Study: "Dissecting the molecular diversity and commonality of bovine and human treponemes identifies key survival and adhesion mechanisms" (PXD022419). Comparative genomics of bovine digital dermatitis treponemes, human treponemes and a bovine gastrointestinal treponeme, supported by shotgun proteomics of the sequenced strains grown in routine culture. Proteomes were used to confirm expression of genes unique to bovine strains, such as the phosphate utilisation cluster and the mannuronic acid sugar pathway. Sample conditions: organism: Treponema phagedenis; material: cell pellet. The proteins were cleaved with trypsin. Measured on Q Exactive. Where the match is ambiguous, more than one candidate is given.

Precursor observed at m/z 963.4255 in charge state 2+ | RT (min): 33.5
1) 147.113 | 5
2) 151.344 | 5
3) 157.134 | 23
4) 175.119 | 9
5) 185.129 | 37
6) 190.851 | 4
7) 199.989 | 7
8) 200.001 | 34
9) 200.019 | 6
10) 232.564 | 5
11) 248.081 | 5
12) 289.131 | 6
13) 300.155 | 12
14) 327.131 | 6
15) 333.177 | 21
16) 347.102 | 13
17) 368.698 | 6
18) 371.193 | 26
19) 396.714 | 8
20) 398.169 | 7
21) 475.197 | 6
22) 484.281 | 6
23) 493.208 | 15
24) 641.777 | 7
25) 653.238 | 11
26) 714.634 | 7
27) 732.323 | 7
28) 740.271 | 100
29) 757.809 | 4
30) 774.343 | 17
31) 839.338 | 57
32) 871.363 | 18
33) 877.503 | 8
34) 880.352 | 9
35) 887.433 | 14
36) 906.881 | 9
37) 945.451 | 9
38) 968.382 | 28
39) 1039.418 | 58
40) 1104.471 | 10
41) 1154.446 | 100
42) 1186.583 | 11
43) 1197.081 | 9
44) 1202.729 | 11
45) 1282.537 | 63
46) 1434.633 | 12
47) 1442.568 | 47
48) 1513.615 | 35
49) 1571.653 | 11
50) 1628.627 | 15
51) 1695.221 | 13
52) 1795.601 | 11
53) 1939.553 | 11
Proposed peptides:
#1 IALDAC[+57.0215]KDAEVSC[+57.0215]C[+57.0215]GEK - near certain
Calculated mass: 1924.8329 Da | Precursor mass error: +1.8 ppm | Matched intensity: 75% | Cleavages seen: 15 of 16 | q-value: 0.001 | Protein: Desulfoferrodoxin (dfx, A0A0B7GX85) | Neutral mass: 1924.836 Da | Residues the ladder does not order: G15-E16
Peak assignments: y1 at 147.11, a2 at 157.13, b2 at 185.13, internal-C[+57.0215]K at 289.13, internal-ALD at 300.16, y3 at 333.18, internal-DAC[+57.0215] at 347.10, internal-ALDA at 371.19, y4-H2O at 475.20, b5 at 484.28, y4 at 493.21, y11 2+ at 641.78, y5 at 653.24, y6 at 740.27, y7 at 839.34, y15 2+ at 871.36, b8 at 887.43, y16 2+ at 906.88, y8 at 968.38, y9 at 1039.42, y10 at 1154.45, b11 at 1186.58, y11 at 1282.54, y12 at 1442.57, y13 at 1513.62, y14 at 1628.63